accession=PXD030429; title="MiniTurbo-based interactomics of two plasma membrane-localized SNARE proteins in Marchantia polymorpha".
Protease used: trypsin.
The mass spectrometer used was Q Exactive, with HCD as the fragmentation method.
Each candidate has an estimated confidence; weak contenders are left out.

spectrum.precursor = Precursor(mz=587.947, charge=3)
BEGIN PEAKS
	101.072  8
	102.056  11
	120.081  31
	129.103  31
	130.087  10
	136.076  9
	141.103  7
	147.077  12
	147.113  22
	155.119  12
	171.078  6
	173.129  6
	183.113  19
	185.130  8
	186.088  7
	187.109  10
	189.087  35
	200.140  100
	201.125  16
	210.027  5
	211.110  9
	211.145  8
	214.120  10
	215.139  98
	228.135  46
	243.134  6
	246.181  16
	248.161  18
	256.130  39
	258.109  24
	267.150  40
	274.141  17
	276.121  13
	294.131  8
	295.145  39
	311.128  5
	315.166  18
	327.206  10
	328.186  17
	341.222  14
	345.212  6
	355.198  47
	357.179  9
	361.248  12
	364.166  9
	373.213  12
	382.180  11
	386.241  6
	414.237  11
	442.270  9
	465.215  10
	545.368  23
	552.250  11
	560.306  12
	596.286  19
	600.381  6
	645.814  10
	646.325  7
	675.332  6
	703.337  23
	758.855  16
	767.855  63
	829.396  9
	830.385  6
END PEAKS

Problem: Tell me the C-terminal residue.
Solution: Lysine (K)

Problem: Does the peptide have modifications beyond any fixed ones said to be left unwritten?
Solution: No, none to report.

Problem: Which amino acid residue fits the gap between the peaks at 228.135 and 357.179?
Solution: It works out to 129.044, which fits glutamate (E) (residue mass 129.043).

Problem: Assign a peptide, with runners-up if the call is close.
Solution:
- NLEDVSRTGDDGQEVK	99%

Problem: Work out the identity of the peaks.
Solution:
147.113	y1
246.181	y2
560.306	y5
675.332	y6
596.286	y11^2
645.814	y12^2
703.337	y13^2
767.855	y14^2
228.135	b2
357.179	b3
129.103	y1-18
130.087	y1-17
758.855	y14-18^2
211.110	b2-17
200.140	a2
101.072	imm(Q)
102.056	imm(E)

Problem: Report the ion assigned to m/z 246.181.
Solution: That's y2 at m/z 246.181, in other words the last 2 residues (VK), charge 1+.

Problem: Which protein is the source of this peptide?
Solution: Carbohydrate binding module family 25 domain-containing protein (AXG93_1712s1580, A0A176VYV4), residues 1253 to 1268; it is shared, with other genes numbering 1.